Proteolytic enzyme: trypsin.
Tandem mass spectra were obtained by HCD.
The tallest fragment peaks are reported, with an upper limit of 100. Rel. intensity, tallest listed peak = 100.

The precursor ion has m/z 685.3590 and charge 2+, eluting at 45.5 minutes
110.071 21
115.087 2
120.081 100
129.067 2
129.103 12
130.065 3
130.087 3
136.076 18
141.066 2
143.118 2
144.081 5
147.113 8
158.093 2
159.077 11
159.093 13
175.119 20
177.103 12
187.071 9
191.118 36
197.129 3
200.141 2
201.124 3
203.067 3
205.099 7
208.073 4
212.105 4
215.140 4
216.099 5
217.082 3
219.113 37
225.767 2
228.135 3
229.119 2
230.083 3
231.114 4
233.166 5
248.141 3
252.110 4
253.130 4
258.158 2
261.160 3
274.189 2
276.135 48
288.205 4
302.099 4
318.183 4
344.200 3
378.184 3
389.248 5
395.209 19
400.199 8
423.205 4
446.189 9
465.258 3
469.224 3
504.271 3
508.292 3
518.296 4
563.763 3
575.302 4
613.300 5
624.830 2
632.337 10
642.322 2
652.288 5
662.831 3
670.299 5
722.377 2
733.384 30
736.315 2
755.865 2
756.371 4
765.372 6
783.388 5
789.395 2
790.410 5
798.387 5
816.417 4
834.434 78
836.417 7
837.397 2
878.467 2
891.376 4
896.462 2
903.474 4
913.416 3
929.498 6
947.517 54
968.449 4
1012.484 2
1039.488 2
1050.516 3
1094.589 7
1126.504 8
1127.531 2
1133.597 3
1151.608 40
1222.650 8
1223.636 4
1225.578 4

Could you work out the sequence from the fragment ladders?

The precursor's neutral mass is 1368.703 Da, given m/z 685.3590 and charge 2+.

y series, C-terminal residue first, counted from water plus a proton (19.018):
y1 175.119: +156.101 = R
y2 288.205: +113.086 = L/I
y3 389.248: +101.043 = T
y4 518.296: +129.048 = E
y5 632.337: +114.041 = N
y6 733.384: +101.047 = T
y7 834.434: +101.050 = T
y8 947.517: +113.083 = L/I
y9 1094.589: +147.072 = F
y10 1151.608: +57.019 = G
y11 1222.650: +71.042 = A
Whole peptide (MH+) minus the last y ion: 147.06 = F

We read the b series from the N-terminus, starting from a proton (1.007):
b2 219.113: +218.106 = a gap (could be A + F, in either order)
b3 276.135: +57.022 = G
b4 423.205: +147.070 = F

The sequence assigned to this spectrum is FAGFLTTNETIR, and its computed mass is 1368.704 Da. The ladders do not distinguish L from I.

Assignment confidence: firm, 99%
Peaks accounted for: 120.081 (imm(F)), 129.067 (internal AG), 158.093 (y1-NH3), 175.119 (y1), 177.103 (internal GF-CO), 191.118 (a2), 197.129 (internal LT-H2O), 205.099 (internal GF), 215.140 (internal LT), 216.099 (internal TN), 219.113 (b2), 233.166 (internal FL-CO), 248.141 (a3), 261.160 (internal FL), 276.135 (b3), 288.205 (y2), 318.183 (internal GFL), 389.248 (y3), 395.209 (a4), 423.205 (b4), 446.189 (internal TTNE), 465.258 (y8-H2O++), 518.296 (y4), 632.337 (y5), 733.384 (y6), 816.417 (y7-H2O), 834.434 (y7), 929.498 (y8-H2O), 947.517 (y8), 1094.589 (y9), 1133.597 (y10-H2O), 1151.608 (y10), 1222.650 (y11)